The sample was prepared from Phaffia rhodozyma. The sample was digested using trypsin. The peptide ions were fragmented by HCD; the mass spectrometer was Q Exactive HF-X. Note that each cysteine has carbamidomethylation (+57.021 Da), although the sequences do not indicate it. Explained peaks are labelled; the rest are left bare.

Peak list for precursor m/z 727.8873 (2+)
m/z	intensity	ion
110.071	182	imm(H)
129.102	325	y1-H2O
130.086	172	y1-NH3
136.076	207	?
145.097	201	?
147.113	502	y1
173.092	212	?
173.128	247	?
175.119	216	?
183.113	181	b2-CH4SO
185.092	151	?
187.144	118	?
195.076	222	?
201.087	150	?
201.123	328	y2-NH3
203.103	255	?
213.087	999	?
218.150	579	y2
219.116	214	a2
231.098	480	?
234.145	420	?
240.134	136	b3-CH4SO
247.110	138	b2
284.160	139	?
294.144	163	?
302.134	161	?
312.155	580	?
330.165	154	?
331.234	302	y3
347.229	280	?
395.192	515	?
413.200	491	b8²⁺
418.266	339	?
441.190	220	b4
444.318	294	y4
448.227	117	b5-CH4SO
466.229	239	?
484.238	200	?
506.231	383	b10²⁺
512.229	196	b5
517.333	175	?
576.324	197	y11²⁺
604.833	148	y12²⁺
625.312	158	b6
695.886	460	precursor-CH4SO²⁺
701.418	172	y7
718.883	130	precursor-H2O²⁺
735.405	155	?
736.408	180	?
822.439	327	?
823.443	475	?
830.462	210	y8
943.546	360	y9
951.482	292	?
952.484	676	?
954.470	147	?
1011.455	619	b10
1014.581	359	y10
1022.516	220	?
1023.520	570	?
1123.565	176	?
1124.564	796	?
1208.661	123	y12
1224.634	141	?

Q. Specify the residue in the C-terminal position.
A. K (lysine).

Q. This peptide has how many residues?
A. Number of residues: 14.

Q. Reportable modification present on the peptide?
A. Yes, it is modified: oxidation on M1.

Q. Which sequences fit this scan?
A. M(ox)VGHAIEAADILAK
Confidence: firm
Lower-ranked matches: none found
Apparently also in the isolation window: ETVTAESSMVALSK, 2+, precursor 726.87. Ions: 231.098 (b2), 234.145 (y2), 330.165 (b3), 347.229 (y3), 418.266 (y4), 517.333 (y5), 735.405 (y7), 822.439 (y8), 951.482 (y9), 1022.516 (y10), 1123.565 (y11)